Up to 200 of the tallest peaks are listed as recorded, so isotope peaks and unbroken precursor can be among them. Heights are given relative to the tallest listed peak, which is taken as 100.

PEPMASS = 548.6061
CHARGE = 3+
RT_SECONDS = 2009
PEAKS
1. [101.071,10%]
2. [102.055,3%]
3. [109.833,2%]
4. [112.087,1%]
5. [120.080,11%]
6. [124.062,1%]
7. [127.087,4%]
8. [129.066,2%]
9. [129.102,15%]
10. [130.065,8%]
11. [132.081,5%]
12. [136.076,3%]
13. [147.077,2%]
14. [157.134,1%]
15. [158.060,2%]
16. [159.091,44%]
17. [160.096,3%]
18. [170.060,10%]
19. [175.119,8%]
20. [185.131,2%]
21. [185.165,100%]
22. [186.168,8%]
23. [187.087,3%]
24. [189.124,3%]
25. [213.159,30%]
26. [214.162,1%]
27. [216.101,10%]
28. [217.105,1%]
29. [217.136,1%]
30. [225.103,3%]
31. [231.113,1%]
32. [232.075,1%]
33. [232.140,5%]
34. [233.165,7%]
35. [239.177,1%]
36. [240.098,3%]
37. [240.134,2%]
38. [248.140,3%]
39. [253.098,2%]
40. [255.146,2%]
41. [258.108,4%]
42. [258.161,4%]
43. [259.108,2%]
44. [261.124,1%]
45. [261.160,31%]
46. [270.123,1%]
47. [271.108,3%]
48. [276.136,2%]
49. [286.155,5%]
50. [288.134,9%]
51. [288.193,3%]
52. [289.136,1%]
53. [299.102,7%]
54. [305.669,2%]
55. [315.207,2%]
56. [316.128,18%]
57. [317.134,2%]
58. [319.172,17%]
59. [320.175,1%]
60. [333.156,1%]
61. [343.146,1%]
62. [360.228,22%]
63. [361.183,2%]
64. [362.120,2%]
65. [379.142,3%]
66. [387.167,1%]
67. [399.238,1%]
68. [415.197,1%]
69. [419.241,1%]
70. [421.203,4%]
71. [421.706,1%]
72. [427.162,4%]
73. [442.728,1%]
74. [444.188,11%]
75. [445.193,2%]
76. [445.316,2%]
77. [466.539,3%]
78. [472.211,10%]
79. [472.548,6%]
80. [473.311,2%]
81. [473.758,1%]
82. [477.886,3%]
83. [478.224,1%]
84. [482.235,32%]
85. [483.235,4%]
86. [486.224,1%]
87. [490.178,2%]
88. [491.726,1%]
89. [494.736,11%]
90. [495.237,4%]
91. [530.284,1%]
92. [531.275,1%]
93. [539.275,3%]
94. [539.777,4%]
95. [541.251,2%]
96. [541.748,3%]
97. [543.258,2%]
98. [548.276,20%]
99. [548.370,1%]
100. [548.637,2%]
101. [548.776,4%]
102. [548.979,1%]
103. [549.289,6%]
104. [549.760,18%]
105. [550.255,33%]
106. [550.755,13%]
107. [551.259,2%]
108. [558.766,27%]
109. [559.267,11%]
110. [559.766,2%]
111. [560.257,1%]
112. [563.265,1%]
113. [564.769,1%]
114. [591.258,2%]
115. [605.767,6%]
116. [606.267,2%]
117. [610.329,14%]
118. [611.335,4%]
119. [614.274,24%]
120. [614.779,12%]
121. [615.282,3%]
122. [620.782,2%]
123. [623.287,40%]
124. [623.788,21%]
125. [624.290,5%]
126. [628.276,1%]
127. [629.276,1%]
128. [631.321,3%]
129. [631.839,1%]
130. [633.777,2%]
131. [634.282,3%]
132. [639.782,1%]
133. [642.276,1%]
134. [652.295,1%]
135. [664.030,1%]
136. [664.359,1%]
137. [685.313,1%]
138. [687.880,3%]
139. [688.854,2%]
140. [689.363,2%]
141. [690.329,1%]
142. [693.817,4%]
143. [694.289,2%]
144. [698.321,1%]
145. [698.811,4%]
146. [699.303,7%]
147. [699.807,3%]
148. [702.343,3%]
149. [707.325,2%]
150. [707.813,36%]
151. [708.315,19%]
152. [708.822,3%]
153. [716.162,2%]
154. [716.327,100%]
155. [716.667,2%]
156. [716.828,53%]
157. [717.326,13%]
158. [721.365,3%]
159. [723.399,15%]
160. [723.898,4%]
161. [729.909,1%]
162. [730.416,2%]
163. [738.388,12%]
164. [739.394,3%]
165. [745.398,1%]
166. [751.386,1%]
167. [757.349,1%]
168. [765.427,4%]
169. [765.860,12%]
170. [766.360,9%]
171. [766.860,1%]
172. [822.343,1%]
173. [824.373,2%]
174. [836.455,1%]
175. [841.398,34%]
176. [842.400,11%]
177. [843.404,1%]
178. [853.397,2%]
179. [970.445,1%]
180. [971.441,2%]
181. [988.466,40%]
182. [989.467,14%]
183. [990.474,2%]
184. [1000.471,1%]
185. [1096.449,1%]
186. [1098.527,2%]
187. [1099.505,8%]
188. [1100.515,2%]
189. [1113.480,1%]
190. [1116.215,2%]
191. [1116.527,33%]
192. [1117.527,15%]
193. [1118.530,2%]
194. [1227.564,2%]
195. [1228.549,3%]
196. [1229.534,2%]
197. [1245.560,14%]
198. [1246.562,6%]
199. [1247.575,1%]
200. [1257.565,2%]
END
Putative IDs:
1. LVWEQFCQKYSGR, probability 99%
Matched intensity: 70%
Bonds covered: 12 of 12
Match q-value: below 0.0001
Species: Akkermansia muciniphila
Peaks accounted for: 101.07 immonium Q; 102.06 immonium E; 112.09 immonium R-NH3; 120.08 immonium F; 136.08 immonium Y; 159.09 immonium W; 160.10 immonium W 13C; 175.12 y1; 185.17 a2; 186.17 a2 13C; 213.16 b2; 214.16 b2 13C; 232.08 internal CQ; 232.14 y2; 240.10 internal EQ-H2O; 248.14 internal QF-CO; 258.11 internal EQ; 258.16 internal VW-CO; 276.14 internal QF; 286.16 internal VW; 288.13 internal WE-CO; 289.14 internal WE-CO 13C; 305.67 y5 2+; 316.13 internal WE; 317.13 internal WE 13C; 319.17 y3; 320.18 y3 13C; 361.18 y6-NH3 2+; 379.14 internal QFC; 399.24 b3; 415.20 internal VWE; 421.20 y7 2+; 421.71 y7 2+ 13C; 444.19 internal WEQ; 445.19 internal WEQ 13C; 477.89 y11 3+; 478.22 y11 3+ 13C; 482.24 y4; 483.24 y4 13C; 486.22 y8-NH3 2+; 494.74 y8 2+; 495.24 y8 2+ 13C; 543.26 internal VWEQ; 550.26 y9-NH3 2+; 550.76 y9-NH3 2+ 13C; 551.26 y9-NH3 2+ 13C2; 558.77 y9 2+; 559.27 y9 2+ 13C; 559.77 y9 2+ 13C2; 591.26 internal WEQF; 610.33 y5; 611.34 y5 13C; 623.29 y10 2+; 623.79 y10 2+ 13C; 624.29 y10 2+ 13C2; 698.32 b11-NH3 2+; 707.33 y11-H2O 2+; 707.81 y11-NH3 2+; 708.32 y11-NH3 2+ 13C; 708.82 y11-NH3 2+ 13C2; 716.33 y11 2+; 716.83 y11 2+ 13C; 717.33 y11 2+ 13C2; 721.37 y6-NH3; 738.39 y6; 739.39 y6 13C; 757.35 y12-NH3 2+; 765.86 y12 2+; 766.36 y12 2+ 13C; 766.86 y12 2+ 13C2; 824.37 y7-NH3; 841.40 y7; 842.40 y7 13C; 843.40 y7 13C2; 971.44 y8-NH3; 988.47 y8; 989.47 y8 13C; 990.47 y8 13C2; 1099.51 y9-NH3; 1100.52 y9-NH3 13C; 1116.53 y9; 1117.53 y9 13C; 1118.53 y9 13C2; 1227.56 y10-H2O; 1228.55 y10-NH3; 1245.56 y10; 1246.56 y10 13C; 1247.58 y10 13C2

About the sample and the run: Species: Akkermansia muciniphila ATCC BAA-835. Conditions of this sample: strain: MucT (ATCC BAA-835); material: cells; medium: basal medium; treatment: vehicle control; time: 21 h. Protease used: trypsin. Instrument: Orbitrap Exploris 480 (fragmentation by HCD).